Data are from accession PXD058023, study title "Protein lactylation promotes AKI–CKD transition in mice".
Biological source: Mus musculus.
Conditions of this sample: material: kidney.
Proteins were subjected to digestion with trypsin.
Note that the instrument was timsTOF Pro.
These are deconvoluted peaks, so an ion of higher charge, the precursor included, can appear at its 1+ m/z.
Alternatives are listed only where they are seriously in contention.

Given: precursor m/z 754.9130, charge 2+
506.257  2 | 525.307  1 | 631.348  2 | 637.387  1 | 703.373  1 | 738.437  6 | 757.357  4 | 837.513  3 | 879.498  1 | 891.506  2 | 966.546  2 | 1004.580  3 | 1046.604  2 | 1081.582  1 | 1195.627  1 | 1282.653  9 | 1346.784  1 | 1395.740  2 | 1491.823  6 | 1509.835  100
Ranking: {"LLSNDEVTIK[+86.0368]YK": "85%", "LLSNDEVTIKYK[+86.0368]": "5%"}
The doubt is over which residue is modified.
Monoisotopic mass: 1507.8134 Da | Mass error: -1.3 ppm | Bonds covered: 8 of 11 | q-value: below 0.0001 | Taxon: Mus musculus | Neutral mass: 1507.811 Da | Stretches of unproven order: I9-K12
Fragment annotation for the first candidate: 637.387 -> y4 | 738.437 -> y5 | 837.513 -> y6 | 966.546 -> y7 | 1081.582 -> y8 | 1195.627 -> y9 | 1282.653 -> y10 | 1395.740 -> y11